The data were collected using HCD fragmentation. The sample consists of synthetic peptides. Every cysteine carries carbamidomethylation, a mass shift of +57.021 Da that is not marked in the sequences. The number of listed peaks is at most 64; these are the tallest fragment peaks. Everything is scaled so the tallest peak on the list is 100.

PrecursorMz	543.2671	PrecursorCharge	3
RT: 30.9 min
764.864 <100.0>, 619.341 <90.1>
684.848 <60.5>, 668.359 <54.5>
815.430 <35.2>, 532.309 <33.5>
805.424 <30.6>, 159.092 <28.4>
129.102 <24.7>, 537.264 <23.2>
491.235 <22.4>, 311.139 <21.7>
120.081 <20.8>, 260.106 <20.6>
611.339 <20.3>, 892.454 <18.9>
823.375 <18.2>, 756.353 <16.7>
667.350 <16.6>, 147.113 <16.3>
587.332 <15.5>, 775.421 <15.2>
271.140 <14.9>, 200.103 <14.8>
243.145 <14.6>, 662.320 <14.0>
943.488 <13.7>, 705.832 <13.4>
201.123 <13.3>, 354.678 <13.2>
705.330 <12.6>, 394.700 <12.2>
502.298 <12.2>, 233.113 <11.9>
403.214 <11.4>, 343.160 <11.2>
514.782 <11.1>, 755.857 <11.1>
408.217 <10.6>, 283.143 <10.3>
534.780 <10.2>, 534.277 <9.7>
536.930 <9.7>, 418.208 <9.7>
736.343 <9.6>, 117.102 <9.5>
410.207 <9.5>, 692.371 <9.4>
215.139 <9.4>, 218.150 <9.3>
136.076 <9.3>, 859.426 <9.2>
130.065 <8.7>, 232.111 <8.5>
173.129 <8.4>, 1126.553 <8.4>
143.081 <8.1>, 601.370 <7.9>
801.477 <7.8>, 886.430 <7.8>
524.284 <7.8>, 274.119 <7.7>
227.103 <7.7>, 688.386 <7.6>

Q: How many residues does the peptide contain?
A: Number of residues: 14.

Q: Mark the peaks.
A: 147.113 -> y1 +K, 218.150 -> y2 +A, 532.309 -> y5 +SNL, 619.341 -> y6 +S, 805.424 -> y7 +W, 403.214 -> y7^2, 892.454 -> y8 +S, 1126.553 -> y10 +SF, 684.848 -> y12^2 +NK, 764.864 -> y13^2 +C, 260.106 -> b2 +VC, 736.343 -> b6, 823.375 -> b7 +S, 705.832 -> b12^2, 129.102 -> y1-18, 201.123 -> y2-17, 394.700 -> y7-17^2, 755.857 -> y13-18^2, 756.353 -> y13-17^2, 232.111 -> a2, 537.264 -> precursor-18^3, 243.145 -> int NK, 274.119 -> int SW, 120.081 -> imm(F), 159.092 -> imm(W)

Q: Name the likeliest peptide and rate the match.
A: VCNKSFSWSSNLAK (prob. 99%)

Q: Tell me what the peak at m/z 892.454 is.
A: The signal at m/z 892.454 corresponds to y8, namely the last 8 residues (SWSSNLAK), charge 1+.

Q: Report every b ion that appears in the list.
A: b2, b6, b7 and b12.